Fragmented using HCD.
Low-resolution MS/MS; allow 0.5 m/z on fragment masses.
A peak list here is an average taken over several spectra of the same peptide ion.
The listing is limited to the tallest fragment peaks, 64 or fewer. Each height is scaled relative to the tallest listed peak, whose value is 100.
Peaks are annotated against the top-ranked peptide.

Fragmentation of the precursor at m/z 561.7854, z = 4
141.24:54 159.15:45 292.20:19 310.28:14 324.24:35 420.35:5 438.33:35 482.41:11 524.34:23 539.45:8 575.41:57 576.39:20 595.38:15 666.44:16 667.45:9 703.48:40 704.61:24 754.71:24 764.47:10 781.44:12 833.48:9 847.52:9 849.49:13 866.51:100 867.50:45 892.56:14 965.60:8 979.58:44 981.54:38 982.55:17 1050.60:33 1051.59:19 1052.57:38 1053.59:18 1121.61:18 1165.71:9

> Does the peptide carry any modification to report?
No, none.

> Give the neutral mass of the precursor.
A neutral mass of 2243.112 Da follows from (m/z − 1.00728) × 4.

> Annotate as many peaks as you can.
y3: 438.33
y4: 575.41
y5: 703.48
y6: 866.51
y7: 979.58
y8: 1050.60
y9: 1121.61
y13 2+: 754.71
y16 2+: 965.60
b9: 1052.57
y3-H2O: 420.35
y6-NH3: 849.49
imm. W: 159.15
y4 isotope: 576.39
y6 isotope: 867.50
y8 isotope: 1051.59
b9 isotope: 1053.59

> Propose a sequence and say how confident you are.
NVTVWHVDTAAALYQHYQK (firm)

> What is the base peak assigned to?
Assignment for m/z 866.51: y6, i.e. the last 6 residues (YQHYQK), charge 1+.

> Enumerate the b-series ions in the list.
b9.

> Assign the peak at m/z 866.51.
m/z: 866.51 | Ion: y6 | Description: the last 6 residues (YQHYQK), charge 1+

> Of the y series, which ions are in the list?
y3, y4, y5, y6, y7, y8, y9, y13 and y16.